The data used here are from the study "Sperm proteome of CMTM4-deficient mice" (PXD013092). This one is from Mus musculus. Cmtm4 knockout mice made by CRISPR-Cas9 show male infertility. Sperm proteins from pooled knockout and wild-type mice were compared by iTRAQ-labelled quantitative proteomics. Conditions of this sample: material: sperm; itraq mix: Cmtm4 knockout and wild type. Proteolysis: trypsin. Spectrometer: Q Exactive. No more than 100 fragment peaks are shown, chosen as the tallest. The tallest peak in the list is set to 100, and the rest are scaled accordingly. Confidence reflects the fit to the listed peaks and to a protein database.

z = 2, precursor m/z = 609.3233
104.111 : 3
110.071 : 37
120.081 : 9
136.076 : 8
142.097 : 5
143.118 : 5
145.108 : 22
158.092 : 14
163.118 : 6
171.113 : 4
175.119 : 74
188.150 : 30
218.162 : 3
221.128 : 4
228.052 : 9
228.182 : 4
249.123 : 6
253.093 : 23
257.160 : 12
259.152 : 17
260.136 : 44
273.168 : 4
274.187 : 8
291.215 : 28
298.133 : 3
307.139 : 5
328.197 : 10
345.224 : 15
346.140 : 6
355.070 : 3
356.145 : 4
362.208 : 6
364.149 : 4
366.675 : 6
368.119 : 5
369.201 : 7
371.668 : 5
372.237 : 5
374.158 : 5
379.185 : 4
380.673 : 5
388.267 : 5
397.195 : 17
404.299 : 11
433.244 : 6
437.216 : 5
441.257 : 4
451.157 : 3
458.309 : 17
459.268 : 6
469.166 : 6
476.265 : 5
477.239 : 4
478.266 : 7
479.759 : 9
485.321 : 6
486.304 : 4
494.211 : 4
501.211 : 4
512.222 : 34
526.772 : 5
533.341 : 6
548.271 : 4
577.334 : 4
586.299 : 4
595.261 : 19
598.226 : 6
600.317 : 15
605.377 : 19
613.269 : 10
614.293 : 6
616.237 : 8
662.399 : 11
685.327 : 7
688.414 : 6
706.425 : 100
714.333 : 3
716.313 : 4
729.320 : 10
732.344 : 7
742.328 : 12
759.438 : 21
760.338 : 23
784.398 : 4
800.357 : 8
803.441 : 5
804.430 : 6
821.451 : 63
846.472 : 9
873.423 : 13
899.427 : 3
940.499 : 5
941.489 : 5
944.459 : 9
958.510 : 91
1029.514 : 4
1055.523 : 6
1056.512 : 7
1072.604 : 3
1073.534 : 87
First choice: (itraq4)-DHDTFLAVR
Certainty: almost certain, 99%
Modifications: an iTRAQ 4-plex tag on the N-terminus; Theoretical neutral mass: 1216.6322 Da; Precursor mass error: -0.1 ppm; Cleavages seen: 8 of 8; Organism: Mus musculus; Measured neutral mass: 1216.632 Da
Explained peaks: immonium H (110.071), immonium F (120.081), AV-CO internal (143.118), whole tag (145.108), y1-NH3 (158.092), AV internal (171.113), y1 (175.119), TF-CO internal (221.128), TF internal (249.123), HD internal (253.093), y2-NH3 (257.160), b1 (260.136), y2 (274.187), b4-H2O(2+) (298.133), b4(2+) (307.139), y3-NH3 (328.197), y3 (345.224), DTF-H2O internal (346.140), TFL internal (362.208), DTF internal (364.149), a2 (369.201), b5-H2O(2+) (371.668), b2-H2O (379.185), b5(2+) (380.673), b2 (397.195), TFLA internal (433.244), b6(2+) (437.216), y4 (458.309), y8(2+) (479.759), b3-H2O (494.211), HDTF internal (501.211), b3 (512.222), b4-H2O (595.261), precursor-H2O(2+) (600.317), y5 (605.377), b4 (613.269), y6-H2O (688.414), y6 (706.425), a5 (732.344), b5-H2O (742.328), b5 (760.338), y7-H2O (803.441), y7-NH3 (804.430), y7 (821.451), b6 (873.423), y8-H2O (940.499), y8-NH3 (941.489), b7 (944.459), y8 (958.510)